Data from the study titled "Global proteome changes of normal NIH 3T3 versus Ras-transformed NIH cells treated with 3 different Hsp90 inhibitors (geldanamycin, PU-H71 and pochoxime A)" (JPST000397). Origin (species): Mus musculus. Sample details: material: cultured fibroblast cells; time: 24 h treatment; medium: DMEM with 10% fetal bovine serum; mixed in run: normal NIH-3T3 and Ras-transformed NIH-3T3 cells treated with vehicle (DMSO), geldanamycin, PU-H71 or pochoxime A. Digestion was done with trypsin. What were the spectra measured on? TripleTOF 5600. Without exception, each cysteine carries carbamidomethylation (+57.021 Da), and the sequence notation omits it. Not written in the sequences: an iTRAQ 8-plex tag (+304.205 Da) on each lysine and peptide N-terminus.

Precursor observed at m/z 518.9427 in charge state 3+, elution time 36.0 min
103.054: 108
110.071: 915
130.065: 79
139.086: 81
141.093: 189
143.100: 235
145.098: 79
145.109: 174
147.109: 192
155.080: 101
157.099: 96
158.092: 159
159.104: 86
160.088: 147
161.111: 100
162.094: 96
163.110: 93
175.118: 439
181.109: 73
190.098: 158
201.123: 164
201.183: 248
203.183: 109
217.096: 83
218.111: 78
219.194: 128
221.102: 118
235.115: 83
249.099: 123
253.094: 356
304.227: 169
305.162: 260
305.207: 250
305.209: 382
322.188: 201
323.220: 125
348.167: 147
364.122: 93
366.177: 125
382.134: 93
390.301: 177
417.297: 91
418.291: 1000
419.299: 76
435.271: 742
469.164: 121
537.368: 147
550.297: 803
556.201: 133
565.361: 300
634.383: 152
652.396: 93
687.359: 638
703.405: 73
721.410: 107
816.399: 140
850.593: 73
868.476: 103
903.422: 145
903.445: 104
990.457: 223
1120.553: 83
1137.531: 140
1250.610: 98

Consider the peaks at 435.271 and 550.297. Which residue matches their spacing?
The gap equals 115.026 and corresponds to aspartate (D), which has a residue mass of 115.027.

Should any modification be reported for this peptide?
None to report.

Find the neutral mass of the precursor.
Take the m/z, subtract 1.00728, multiply what remains by 3, and you get 1553.806 Da.

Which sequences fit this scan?
1. IFSSEHDIFR - almost certain, 99%

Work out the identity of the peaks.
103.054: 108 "none"
110.071: 915 "H immonium"
130.065: 79 "none"
139.086: 81 "none"
141.093: 189 "none"
143.100: 235 "none"
145.098: 79 "none"
145.109: 174 "none"
147.109: 192 "none"
155.080: 101 "none"
157.099: 96 "none"
158.092: 159 "y(1)-NH3+"
159.104: 86 "none"
160.088: 147 "none"
161.111: 100 "none"
162.094: 96 "none"
163.110: 93 "none"
175.118: 439 "y(1)+"
181.109: 73 "none"
190.098: 158 "none"
201.123: 164 "none"
201.183: 248 "none"
203.183: 109 "none"
217.096: 83 "none"
218.111: 78 "none"
219.194: 128 "none"
221.102: 118 "none"
235.115: 83 "none"
249.099: 123 "none"
253.094: 356 "internal HD"
304.227: 169 "none"
305.162: 260 "y(2)-NH3+"
305.207: 250 "none"
305.209: 382 "none"
322.188: 201 "y(2)+"
323.220: 125 "none"
348.167: 147 "none"
364.122: 93 "internal EHD-H2O"
366.177: 125 "internal HDI"
382.134: 93 "internal EHD"
390.301: 177 "a(1)+"
417.297: 91 "none"
418.291: 1000 "b(1)+"
419.299: 76 "none"
435.271: 742 "y(3)+"
469.164: 121 "internal SEHD"
537.368: 147 "a(2)+"
550.297: 803 "y(4)+"
556.201: 133 "none"
565.361: 300 "b(2)+"
634.383: 152 "b(3)-H2O+"
652.396: 93 "b(3)+"
687.359: 638 "y(5)+"
703.405: 73 "none"
721.410: 107 "b(4)-H2O+"
816.399: 140 "y(6)+"
850.593: 73 "none"
868.476: 103 "b(5)+"
903.422: 145 "y(7)+"
903.445: 104 "none"
990.457: 223 "y(8)+"
1120.553: 83 "b(7)+"
1137.531: 140 "y(9)+"
1250.610: 98 "none"

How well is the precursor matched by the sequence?
The theoretical value, m/z 518.9454, yields a relative error of -5.3 ppm.

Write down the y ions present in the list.
y1, y2, y3, y4, y5, y6, y7, y8 and y9.

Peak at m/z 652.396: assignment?
The peak at m/z 652.396 comes from b(3)+, that is, the first 3 residues (IFS), charge 1+.

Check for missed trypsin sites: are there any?
Missed cleavages: none.